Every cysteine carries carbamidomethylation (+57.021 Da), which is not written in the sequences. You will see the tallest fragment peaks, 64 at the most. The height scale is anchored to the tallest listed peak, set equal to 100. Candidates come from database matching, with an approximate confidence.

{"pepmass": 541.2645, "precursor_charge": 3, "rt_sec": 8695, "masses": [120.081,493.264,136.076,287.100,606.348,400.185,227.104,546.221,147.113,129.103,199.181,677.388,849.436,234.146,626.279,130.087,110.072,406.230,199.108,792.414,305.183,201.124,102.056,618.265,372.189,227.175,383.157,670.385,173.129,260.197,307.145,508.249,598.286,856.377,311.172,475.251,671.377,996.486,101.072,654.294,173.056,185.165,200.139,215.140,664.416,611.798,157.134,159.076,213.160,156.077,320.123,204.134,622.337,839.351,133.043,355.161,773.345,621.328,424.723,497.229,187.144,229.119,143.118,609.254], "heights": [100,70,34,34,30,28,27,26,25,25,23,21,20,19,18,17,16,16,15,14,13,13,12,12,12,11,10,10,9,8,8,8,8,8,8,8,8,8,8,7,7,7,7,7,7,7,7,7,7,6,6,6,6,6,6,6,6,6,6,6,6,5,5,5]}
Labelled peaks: y1 +K 147.113, y2 +S 234.146, y3 +A 305.183, y4 +T 406.230, y5 +S 493.264, y6 +I 606.348, y7 +A 677.388, y8 +D 792.414, y9 +G 849.436, y12^2+ +PEF 611.798, b2 +N(deam)G 173.056, b3 +N 287.100, b4 +L 400.185, b6 +PE 626.279, b7 +F 773.345, y1-18 129.103, y1-17 130.087, y5-18 475.251, b4-17 383.157, b6-17 609.254, a4 372.189, a6 598.286, internal AS 159.076, internal IS-28 173.129, internal PE-28 199.108, internal IS 201.124, internal PE 227.104, internal FGD 320.123, internal PEFGD 546.221, immonium E 102.056, immonium F 120.081
Best candidate: N(deam)GNLPEFGDAISTASK
Chance of being right: 95%
Other possibilities: none in contention
PTMs: deamidation on N1; Theoretical neutral mass: 1620.7631 Da; Precursor error: +5.3 ppm; Backbone bonds with an ion: 13 of 15; Order taken from the database: N1-G2, P5-E6

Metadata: The sample is from Homo sapiens. Experimental condition: material: colorectal tissue, microdissected cells (FFPE); clinical group: adenoma. Digestion enzyme: trypsin. Tandem mass spectra were obtained by HCD.